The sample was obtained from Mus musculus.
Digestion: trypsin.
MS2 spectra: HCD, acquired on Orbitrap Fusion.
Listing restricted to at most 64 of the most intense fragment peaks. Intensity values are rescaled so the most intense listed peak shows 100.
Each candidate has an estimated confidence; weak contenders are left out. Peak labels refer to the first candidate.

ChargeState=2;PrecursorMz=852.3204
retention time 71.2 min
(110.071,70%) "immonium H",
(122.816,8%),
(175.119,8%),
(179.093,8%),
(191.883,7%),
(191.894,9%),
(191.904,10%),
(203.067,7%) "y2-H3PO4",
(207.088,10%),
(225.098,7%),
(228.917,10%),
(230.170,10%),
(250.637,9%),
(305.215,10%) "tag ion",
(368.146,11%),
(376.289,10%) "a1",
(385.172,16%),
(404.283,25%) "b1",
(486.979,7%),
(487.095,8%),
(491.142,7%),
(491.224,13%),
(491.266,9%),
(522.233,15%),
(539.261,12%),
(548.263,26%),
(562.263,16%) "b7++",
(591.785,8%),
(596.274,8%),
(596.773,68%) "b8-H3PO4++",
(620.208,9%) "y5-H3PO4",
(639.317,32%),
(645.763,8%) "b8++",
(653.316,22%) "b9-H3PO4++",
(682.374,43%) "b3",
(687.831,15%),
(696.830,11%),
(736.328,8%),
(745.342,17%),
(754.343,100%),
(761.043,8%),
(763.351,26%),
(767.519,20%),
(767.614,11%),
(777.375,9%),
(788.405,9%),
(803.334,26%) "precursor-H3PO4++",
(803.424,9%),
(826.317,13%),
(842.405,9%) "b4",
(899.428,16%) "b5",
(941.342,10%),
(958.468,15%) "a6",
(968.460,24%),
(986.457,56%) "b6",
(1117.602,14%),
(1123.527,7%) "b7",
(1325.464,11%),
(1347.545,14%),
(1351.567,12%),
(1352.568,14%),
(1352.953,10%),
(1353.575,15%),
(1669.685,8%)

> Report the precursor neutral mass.
The value is 1702.626 Da, the product of (m/z − 1.00728) and 2.

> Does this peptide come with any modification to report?
Yes, specifically a TMTpro tag on the N-terminus, carbamidomethylation on C4, phosphorylation on S8 and phosphorylation on S10.

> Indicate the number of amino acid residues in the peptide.
11 amino acid residues.

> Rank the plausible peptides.
1. (+304.21)-VYDC(+57.02)GSHS(+79.97)LS(+79.97)D (very high)

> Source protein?
SLIT and NTRK-like protein 1 (Slitrk1, Q810C1), residues 686 to 696.

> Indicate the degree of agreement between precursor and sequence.
The theoretical m/z is 852.3209, which gives an error of -0.5 ppm.

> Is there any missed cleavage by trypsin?
None present.

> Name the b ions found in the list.
b1, b3, b4, b5, b6, b7 and b8.